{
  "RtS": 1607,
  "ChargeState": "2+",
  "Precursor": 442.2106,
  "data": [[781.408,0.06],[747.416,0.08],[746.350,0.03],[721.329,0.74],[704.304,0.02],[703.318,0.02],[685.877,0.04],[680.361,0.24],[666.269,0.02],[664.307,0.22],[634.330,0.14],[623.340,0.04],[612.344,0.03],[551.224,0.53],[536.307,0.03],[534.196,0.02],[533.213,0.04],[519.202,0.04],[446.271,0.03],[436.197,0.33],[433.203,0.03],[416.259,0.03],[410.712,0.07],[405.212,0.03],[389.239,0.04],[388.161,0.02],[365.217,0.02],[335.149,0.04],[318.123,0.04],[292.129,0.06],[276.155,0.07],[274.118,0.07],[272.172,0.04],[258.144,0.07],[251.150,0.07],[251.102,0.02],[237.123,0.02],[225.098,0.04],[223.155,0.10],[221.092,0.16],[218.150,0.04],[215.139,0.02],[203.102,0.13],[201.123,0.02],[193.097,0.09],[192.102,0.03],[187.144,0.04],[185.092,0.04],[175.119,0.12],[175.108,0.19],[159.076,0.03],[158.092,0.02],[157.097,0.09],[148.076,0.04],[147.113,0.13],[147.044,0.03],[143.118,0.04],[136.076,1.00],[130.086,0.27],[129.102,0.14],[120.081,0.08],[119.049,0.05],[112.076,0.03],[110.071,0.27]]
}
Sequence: HSYMFAK 99%
Elemental formula: C41H58N10O10S | Theoretical neutral mass: 882.4058 Da | Error: +0.9 ppm | Measured neutral mass: 882.407 Da | Order taken from the database: none
Interpreted peaks: immonium Y (136.076), y1-NH3 (130.086), immonium H (110.071), y1-H2O (129.102), y1 (147.113), immonium F (120.081), b4 (519.202), b2 (225.098), y2 (218.150), precursor-H2O^2 (433.203), y6 (746.350), y3 (365.217), b3 (388.161), y2-NH3 (201.123), b4-H2O^2 (251.102), b5 (666.269)
Further peaks fit a co-eluting peptide: TTGSFIEK, 2+, precursor 441.73. Ions: b2 (203.102), y2 (276.155), y3 (389.239), y4 (536.307), y5 (623.340), y6 (680.361), y7 (781.408)

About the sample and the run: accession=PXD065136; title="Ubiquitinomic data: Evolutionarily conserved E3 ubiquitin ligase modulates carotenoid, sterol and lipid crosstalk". Material from Phaffia rhodozyma was analysed. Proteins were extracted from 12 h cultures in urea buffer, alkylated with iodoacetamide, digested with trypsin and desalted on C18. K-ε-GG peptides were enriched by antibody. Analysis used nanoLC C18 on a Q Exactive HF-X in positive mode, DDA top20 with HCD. Digestion was done with trypsin. Instrument used: Q Exactive HF-X. Fragmentation used: HCD.